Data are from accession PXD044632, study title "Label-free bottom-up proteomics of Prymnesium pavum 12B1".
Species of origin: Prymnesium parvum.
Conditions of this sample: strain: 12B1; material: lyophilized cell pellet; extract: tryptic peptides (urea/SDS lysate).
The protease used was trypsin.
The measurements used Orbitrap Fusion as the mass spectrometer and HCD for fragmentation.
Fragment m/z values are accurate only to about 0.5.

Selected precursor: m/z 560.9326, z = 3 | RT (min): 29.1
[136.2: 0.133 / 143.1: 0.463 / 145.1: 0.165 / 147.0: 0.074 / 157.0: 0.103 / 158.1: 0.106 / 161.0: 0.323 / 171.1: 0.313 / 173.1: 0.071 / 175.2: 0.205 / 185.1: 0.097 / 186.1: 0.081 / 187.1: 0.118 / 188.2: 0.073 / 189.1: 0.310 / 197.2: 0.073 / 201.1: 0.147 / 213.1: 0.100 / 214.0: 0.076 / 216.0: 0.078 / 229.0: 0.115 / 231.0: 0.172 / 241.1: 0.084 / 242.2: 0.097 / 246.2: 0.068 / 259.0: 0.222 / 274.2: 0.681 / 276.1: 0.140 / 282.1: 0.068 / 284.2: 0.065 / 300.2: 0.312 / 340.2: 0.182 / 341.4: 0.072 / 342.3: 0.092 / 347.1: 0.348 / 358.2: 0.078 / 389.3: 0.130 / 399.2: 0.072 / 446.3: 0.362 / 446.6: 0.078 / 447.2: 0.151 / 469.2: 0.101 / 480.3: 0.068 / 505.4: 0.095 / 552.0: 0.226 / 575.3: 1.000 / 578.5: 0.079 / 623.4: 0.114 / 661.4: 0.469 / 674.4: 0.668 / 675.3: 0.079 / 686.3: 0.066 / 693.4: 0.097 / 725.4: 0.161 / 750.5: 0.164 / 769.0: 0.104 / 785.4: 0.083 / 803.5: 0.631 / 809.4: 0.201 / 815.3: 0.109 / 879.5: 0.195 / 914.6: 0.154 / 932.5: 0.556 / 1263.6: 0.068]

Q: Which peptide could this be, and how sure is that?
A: GSSQGRPTTGEAYDVR - firm, 99%

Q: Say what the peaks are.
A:
- imm(Y), 136.2
- b2, 145.1
- y1-H2O, 157.0
- y1-NH3, 158.1
- y1, 175.2
- y2, 274.2
- y3, 389.3
- b5-H2O, 399.2
- y8-H2O²⁺, 446.6
- y5, 623.4
- y12²⁺, 661.4
- y13²⁺, 725.4
- y14²⁺, 769.0
- y15-H2O²⁺, 803.5
- y7, 809.4

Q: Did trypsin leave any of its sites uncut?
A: It has none.